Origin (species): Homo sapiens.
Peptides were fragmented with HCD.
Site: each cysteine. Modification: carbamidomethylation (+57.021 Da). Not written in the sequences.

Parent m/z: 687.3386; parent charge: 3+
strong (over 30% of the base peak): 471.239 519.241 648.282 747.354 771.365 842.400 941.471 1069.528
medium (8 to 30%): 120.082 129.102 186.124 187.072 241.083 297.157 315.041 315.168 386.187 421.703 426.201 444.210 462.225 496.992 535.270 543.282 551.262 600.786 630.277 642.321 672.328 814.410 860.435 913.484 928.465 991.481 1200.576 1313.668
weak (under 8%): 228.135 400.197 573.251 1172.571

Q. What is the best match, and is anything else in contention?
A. ARGDLEEAVQMLVEGKEEG
P(correct): 0.99

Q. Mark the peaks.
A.
int(GK) 186.124
y2-H2O 187.072
int(VQ) 228.135
int(EGK-H2O) 297.157
int(EGK) 315.168
b7^2+ 386.187
b4 400.197
b8^2+ 421.703
y4-H2O 444.210
y4 462.225
b9^2+ 471.239
y5 519.241
b10^2+ 535.270
y10-H2O^2+ 551.262
b11^2+ 600.786
y6-H2O 630.277
b6 642.321
y6 648.282
y7 747.354
b7 771.365
a8 814.410
b8 842.400
y8 860.435
b17^2+ 928.465
b9 941.471
y9 991.481
b10 1069.528
a11 1172.571
b11 1200.576
b12 1313.668

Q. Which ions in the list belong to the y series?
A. y4, y5, y6, y7, y8 and y9.